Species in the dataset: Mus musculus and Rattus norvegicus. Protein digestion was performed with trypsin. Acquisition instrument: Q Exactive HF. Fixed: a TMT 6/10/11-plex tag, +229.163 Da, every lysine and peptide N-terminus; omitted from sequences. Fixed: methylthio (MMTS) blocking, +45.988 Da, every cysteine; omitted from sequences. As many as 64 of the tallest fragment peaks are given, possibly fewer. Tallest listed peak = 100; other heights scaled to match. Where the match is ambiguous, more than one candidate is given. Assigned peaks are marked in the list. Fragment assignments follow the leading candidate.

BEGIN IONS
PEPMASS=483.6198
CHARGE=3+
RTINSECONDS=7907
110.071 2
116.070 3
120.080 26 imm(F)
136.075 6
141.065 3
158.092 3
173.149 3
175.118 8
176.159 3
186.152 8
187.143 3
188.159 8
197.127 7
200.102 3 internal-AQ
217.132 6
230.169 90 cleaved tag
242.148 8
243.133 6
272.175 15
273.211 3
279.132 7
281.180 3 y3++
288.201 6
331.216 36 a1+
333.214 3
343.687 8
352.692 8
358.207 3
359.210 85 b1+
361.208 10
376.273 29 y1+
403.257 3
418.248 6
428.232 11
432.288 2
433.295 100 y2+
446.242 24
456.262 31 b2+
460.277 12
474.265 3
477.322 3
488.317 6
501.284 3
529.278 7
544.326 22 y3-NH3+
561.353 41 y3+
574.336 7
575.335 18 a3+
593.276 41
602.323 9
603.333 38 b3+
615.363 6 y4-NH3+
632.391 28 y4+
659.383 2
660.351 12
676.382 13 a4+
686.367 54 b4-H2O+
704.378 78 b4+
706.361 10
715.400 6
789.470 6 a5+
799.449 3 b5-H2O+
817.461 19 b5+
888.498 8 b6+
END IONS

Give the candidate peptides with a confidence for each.
EPFTIAQGK
Posterior probability: 0.99

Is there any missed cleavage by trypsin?
None present.

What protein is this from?
Protein DEK (Dek, Q6AXS3, Rattus norvegicus), residues 78 to 86.

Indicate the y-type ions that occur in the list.
y1, y2, y3 and y4.

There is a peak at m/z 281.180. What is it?
m/z: 281.180 | Ion: y3++ | Description: the last 3 residues (QGK), charge 2+